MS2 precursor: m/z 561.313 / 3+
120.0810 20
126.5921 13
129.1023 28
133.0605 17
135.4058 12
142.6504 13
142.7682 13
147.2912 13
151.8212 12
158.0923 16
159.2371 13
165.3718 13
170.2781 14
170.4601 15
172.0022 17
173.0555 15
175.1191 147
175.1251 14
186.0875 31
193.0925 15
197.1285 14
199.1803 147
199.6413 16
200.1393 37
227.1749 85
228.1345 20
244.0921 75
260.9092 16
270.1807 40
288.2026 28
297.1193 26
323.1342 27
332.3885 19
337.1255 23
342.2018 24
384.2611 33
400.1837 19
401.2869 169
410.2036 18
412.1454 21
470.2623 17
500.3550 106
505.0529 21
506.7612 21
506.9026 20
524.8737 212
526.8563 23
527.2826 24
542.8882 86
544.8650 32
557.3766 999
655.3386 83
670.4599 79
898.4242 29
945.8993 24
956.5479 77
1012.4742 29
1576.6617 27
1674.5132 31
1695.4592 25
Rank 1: LLDQGQAGDNIGVLLR (prob. 99%)
Molecular formula: C72H124N22O24
Calculated mass: 1680.9159 Da
Intensity explained: 71%
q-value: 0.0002
Protein: Elongation factor Tu (tuf, A0A2K8UDK2)
Position in protein: 267-282
Observed mass: 1680.917 Da
Identified fragments:
- y1, 175.1191
- y2, 288.2026
- y3, 401.2869
- y4, 500.3550
- y5, 557.3766
- y6, 670.4599
- y9, 956.5479
- b2, 227.1749
- b3, 342.2018
- b4, 470.2623
- b5, 527.2826
- b6, 655.3386
- b9, 898.4242
- b10, 1012.4742
- y1-NH3, 158.0923
- y3-NH3, 384.2611
- a2, 199.1803
- GD internal, 173.0555
- QG internal, 186.0875
- NI-CO internal, 200.1393
- NI internal, 228.1345
- DQ internal, 244.0921
- IGV internal, 270.1807
- GDNI internal, 400.1837

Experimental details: Sampled organism(s): Candidatus Thiodictyon syntrophicum str. Cad16. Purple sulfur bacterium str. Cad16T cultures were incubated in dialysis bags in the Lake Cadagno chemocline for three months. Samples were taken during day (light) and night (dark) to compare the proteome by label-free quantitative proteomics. The sample: strain: Cad16T; genome: GCA_002813775.1; material: cells from in situ dialysis bag culture; medium: autotrophic Pfennig's medium II; setting: Lake Cadagno chemocline, in situ. Digestion protease: trypsin. The peptide ions were fragmented by HCD; the mass spectrometer was Q Exactive.